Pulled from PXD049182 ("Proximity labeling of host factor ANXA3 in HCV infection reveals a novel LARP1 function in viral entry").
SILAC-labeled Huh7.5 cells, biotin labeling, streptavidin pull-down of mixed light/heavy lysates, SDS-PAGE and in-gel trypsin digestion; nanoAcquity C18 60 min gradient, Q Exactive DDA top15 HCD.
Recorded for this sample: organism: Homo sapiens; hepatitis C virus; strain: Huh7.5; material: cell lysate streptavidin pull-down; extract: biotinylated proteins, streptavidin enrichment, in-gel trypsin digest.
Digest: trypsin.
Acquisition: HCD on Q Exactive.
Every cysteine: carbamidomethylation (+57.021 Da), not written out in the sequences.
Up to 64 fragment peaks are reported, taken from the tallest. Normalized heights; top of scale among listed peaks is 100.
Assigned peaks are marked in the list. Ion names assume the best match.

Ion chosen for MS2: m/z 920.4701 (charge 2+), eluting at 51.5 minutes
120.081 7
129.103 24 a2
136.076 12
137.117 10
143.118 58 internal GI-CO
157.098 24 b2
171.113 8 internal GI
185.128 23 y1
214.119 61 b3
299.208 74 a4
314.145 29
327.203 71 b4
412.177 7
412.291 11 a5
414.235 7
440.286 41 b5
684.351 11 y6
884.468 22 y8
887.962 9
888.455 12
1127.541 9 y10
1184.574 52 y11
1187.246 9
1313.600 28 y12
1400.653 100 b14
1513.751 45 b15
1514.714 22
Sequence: GVGIISEGNETVEDIAAR(+10.01)
Estimated probability: 0.99
PTMs: a heavy SILAC label on R18
Chemical formula: C70[13C]6H128N18[15N]4O30
Intensity explained: 84%
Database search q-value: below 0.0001